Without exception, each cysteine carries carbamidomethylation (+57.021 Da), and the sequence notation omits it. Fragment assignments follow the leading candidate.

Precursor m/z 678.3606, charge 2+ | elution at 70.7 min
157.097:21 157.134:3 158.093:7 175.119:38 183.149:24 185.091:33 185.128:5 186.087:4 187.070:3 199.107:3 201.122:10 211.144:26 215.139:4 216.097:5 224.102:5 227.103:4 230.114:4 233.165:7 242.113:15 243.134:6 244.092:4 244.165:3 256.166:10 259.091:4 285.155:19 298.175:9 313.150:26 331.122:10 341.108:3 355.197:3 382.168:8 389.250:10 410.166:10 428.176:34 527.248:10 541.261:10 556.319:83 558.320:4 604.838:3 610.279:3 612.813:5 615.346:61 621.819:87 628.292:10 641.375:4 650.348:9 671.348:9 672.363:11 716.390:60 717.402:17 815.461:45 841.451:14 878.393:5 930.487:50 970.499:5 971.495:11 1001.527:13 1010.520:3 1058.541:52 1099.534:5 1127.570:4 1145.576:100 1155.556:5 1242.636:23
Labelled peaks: y1 +R at 175.119, y3 +TL at 389.250, y5 +PE at 615.346, y6 +T at 716.390, y7 +V at 815.461, y8 +D at 930.487, y9 +A at 1001.527, y10 +G at 1058.541, y11 +S at 1145.576, y12 +P at 1242.636, y12^2+ at 621.819, b2 +IP at 211.144, b3 +S at 298.175, b4 +G at 355.197, b6 +AD at 541.261, y1-NH3 at 158.093, y11-H2O at 1127.570, y12-H2O^2+ at 612.813, a2 at 183.149, int. PS-CO at 157.097, int. PS at 185.091, int. AD at 187.070, int. TP at 199.107, int. VT at 201.122, int. TL at 215.139, int. SGA at 216.097, int. PSG-H2O at 224.102, int. PE at 227.103, int. PSG at 242.113, int. GAD at 244.092, int. PSGA at 313.150, int. SGAD at 331.122, int. PSGAD at 428.176, int. PSGADV at 527.248
Sequence: IPSGADVTPETLR [firm]
Calculated monoisotopic mass: 1354.7092 Da
Explained intensity: 74%
Protein's organism: Ruegeria pomeroyi
Observed mass: 1354.707 Da
Another precursor seems to contribute: AALEEGLDPGQVR, 2+, precursor 677.85. Ions: b3 at 256.166, y5 at 556.319, y6 at 671.348, y8 at 841.451, y9 at 970.499, y10 at 1099.534

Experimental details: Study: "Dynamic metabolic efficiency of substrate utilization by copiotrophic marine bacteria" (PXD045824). The study's record names Alteromonas macleodii and Ruegeria pomeroyi DSS-3. The enzyme used for digestion was trypsin. MS instrument: Orbitrap Fusion.